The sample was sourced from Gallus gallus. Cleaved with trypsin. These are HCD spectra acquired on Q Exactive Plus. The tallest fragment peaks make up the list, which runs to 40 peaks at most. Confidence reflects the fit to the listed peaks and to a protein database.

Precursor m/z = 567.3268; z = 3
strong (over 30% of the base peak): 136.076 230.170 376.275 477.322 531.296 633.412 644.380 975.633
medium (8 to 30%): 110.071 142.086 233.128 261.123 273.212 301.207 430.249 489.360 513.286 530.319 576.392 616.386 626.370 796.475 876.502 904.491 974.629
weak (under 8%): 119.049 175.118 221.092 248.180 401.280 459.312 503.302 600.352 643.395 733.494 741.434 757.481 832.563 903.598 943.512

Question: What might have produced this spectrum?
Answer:
1. (tmt)-AETIPYYGVTK(tmt) (99%)

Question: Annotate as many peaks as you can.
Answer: 136.076 [immonium Y] | 221.092 [internal-YG] | 230.170 [cleaved tag] | 233.128 [internal-PY-CO] | 261.123 [internal-PY] | 273.212 [a1] | 301.207 [b1] | 376.275 [y1] | 430.249 [b2] | 459.312 [y2-H2O] | 477.322 [y2] | 503.302 [a3] | 513.286 [b3-H2O] | 531.296 [b3] | 576.392 [y3] | 616.386 [y4-NH3] | 626.370 [b4-H2O] | 633.412 [y4] | 644.380 [b4] | 741.434 [b5] | 796.475 [y5] | 876.502 [a6] | 904.491 [b6]